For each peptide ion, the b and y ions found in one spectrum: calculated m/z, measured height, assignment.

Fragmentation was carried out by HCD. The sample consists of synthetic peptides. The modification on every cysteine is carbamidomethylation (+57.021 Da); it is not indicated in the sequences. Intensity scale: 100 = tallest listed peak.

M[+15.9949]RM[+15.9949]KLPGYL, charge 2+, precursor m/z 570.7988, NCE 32
132.102 ; intensité 6 = y1
295.165 ; intensité 35 = y2
304.144 ; intensité 3 = b2
346.683 ; intensité 7 = b5^2
352.187 ; intensité 4 = y3
395.209 ; intensité 9 = b6^2
423.720 ; intensité 13 = b7^2
449.239 ; intensité 100 = y4
505.252 ; intensité 46 = b8^2
562.324 ; intensité 8 = y5
579.274 ; intensité 8 = b4
692.358 ; intensité 84 = b5
846.432 ; intensité 9 = b7

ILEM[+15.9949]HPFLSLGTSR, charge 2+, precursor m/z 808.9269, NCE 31
175.119 ; intensité 6 = y1
227.175 ; intensité 11 = b2
262.151 ; intensité 1 = y2
356.218 ; intensité 9 = b3
363.199 ; intensité 1 = y3
420.220 ; intensité 5 = y4
489.274 ; intensité 3 = y9^2
503.253 ; intensité 5 = b4
533.304 ; intensité 4 = y5
557.804 ; intensité 9 = y10^2
599.320 ; intensité 4 = b10^2
620.336 ; intensité 12 = y6
631.322 ; intensité 5 = y11^2
640.312 ; intensité 10 = b5
695.843 ; intensité 5 = y12^2
733.420 ; intensité 7 = y7
752.385 ; intensité 6 = y13^2
880.489 ; intensité 8 = y8
884.433 ; intensité 1 = b7
977.541 ; intensité 100 = y9
997.518 ; intensité 1 = b8
1114.600 ; intensité 13 = y10
1197.634 ; intensité 3 = b10
1254.655 ; intensité 1 = b11
1261.636 ; intensité 1 = y11
1390.678 ; intensité 2 = y12

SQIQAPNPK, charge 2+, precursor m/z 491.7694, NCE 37
147.113 ; intensité 6 = y1
216.098 ; intensité 100 = b2
228.134 ; intensité 2 = y4^2
244.166 ; intensité 66 = y2
329.182 ; intensité 6 = b3
358.208 ; intensité 9 = y3
455.261 ; intensité 68 = y4
526.298 ; intensité 40 = y5
528.278 ; intensité 1 = b5
654.357 ; intensité 24 = y6
767.441 ; intensité 32 = y7

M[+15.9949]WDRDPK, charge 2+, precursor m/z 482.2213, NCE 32
147.113 ; intensité 25 = y1
244.166 ; intensité 100 = y2
630.321 ; intensité 6 = y5
720.277 ; intensité 77 = b5

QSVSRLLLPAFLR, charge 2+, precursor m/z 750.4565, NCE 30
175.119 ; intensité 100 = y1
216.098 ; intensité 7 = b2
288.203 ; intensité 8 = y2
558.299 ; intensité 12 = b5
603.361 ; intensité 67 = y5
716.445 ; intensité 29 = y6
784.468 ; intensité 23 = b7
829.529 ; intensité 36 = y7
897.552 ; intensité 61 = b8
942.614 ; intensité 30 = y8
1065.641 ; intensité 24 = b10
1212.710 ; intensité 20 = b11
1325.794 ; intensité 44 = b12

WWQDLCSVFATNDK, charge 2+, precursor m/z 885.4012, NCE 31
147.113 ; intensité 9 = y1
262.140 ; intensité 22 = y2
373.166 ; intensité 53 = b2
376.183 ; intensité 37 = y3
477.230 ; intensité 61 = y4
501.224 ; intensité 10 = b3
548.267 ; intensité 73 = y5
616.251 ; intensité 10 = b4
695.336 ; intensité 100 = y6
729.336 ; intensité 7 = b5
792.362 ; intensité 3 = y13^2
794.404 ; intensité 27 = y7
881.436 ; intensité 60 = y8
1041.467 ; intensité 73 = y9
1154.551 ; intensité 36 = y10
1269.578 ; intensité 61 = y11
1397.637 ; intensité 50 = y12
1583.716 ; intensité 7 = y13